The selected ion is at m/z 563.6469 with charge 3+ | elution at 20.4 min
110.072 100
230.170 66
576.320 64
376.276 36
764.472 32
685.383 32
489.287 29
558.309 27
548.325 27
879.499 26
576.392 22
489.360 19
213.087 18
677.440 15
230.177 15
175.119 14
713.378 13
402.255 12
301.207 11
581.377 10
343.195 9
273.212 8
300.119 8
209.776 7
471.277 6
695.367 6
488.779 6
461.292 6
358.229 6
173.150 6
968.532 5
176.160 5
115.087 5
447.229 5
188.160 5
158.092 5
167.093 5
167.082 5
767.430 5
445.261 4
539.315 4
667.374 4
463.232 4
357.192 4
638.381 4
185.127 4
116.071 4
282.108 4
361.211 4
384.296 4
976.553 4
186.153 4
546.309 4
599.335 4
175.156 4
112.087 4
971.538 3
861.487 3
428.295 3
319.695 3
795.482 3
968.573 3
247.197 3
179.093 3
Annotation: 376.276 = y1 +K(tmt); 489.360 = y2 +L; 576.392 = y3 +S; 677.440 = y4 +T; 764.472 = y5 +S; 879.499 = y6 +N(deam); 976.553 = y7 +P; 488.779 = y7^2; 301.207 = b1 +(tmt)-A; 402.255 = b2 +T; 489.287 = b3 +S; 576.320 = b4 +S; 713.378 = b5 +H; 357.192 = b5^2; 463.232 = b7^2 +PN(deam); 861.487 = y6-H2O; 471.277 = b3-H2O; 558.309 = b4-H2O; 695.367 = b5-H2O; 273.212 = a1; 461.292 = a3; 548.325 = a4; 685.383 = a5; 213.087 = int(PN(deam)); 282.108 = int(PN(deam)S-H2O); 300.119 = int(PN(deam)S); 110.072 = immonium H; 230.170 = intact tag
Assignment: (tmt)-ATSSHPN(deam)STSLK(tmt) - very strong, 99%
PTMs: a TMT 6/10/11-plex tag on the N-terminus, deamidation on N7 and a TMT 6/10/11-plex tag on K12
Calculated monoisotopic mass: 1687.9147 Da
Precursor mass error: +2.5 ppm
Share of listed intensity explained: 77%
Precursor neutral mass: 1687.919 Da
Residues the ladder does not order: none

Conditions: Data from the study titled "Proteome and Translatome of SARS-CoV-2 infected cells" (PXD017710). Sample organism: Homo sapiens. Conditions of this sample: run type: fraction series; material: cells; fraction: 7. Digested with trypsin. MS2 spectra: HCD, acquired on Q Exactive HF.